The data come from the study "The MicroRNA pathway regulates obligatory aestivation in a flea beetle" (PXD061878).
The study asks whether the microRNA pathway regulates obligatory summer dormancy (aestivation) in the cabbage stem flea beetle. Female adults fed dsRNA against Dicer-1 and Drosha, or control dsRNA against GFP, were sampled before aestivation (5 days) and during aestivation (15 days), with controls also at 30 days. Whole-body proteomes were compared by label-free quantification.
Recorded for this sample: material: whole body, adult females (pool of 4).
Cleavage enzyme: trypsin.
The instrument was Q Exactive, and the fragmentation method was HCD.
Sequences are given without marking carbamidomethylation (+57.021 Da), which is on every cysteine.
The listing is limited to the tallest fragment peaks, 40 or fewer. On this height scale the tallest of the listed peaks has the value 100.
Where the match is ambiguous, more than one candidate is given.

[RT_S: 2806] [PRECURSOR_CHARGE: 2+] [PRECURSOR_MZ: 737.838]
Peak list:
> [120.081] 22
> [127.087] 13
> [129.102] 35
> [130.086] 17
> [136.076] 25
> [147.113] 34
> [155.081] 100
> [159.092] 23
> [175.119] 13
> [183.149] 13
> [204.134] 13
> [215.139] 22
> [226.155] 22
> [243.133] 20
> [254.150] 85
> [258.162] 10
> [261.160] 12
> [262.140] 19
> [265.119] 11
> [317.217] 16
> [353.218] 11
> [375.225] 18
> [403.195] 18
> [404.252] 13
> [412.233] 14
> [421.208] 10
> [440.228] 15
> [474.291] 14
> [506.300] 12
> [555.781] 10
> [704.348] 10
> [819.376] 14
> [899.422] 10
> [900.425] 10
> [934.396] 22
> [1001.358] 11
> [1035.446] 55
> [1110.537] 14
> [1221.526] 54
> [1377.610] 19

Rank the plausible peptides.
PGVWTDDDDVLDK, 0.99

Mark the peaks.
a2 127.09, y1-H2O 129.10, y1-NH3 130.09, y1 147.11, b2 155.08, immonium W 159.09, a3 226.16, b3 254.15, y2 262.14, y3 375.23, a4 412.23, b4 440.23, y4 474.29, y6 704.35, y7 819.38, y8 934.40, y9 1035.45, y10 1221.53, y12 1377.61

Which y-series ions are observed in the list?
y1, y2, y3, y4, y6, y7, y8, y9, y10 and y12.